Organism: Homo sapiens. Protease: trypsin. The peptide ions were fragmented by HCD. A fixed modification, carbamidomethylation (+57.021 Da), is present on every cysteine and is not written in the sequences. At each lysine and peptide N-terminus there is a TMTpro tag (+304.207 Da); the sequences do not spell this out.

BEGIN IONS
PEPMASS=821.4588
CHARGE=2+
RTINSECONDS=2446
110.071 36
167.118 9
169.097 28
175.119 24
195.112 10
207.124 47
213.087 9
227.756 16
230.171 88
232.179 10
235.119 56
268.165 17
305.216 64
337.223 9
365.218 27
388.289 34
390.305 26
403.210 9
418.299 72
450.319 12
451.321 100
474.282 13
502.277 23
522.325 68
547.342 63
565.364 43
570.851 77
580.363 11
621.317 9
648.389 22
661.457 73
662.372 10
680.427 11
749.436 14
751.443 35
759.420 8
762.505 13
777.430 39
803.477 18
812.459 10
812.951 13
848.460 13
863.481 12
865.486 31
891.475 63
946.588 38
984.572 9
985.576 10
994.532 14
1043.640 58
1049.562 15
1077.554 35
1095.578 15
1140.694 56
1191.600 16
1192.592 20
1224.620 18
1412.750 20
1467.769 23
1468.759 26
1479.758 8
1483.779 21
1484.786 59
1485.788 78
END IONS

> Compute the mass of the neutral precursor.
A neutral mass of 1640.903 Da follows from (m/z − 1.00728) × 2.

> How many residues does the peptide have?
Peptide length = 8 residues.

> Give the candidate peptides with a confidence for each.
1) LETENWNK 99%

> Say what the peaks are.
- whole tag, 305.216
- a1, 390.305
- b1, 418.299
- y1, 451.321
- b2, 547.342
- y2, 565.364
- b3, 648.389
- a4, 749.436
- y3, 751.443
- b4-18, 759.420
- b4, 777.430
- prec-18^2, 812.459
- prec-17^2, 812.951
- y4-17, 848.460
- a5, 863.481
- y4, 865.486
- b5, 891.475
- y5, 994.532
- a6, 1049.562
- b6, 1077.554
- y6, 1095.578
- b7, 1191.600
- y7, 1224.620

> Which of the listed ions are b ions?
b1, b2, b3, b4, b5, b6 and b7.

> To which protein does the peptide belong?
Serine/threonine-protein kinase WNK3 (WNK3, Q9BYP7), residues 1681 to 1688.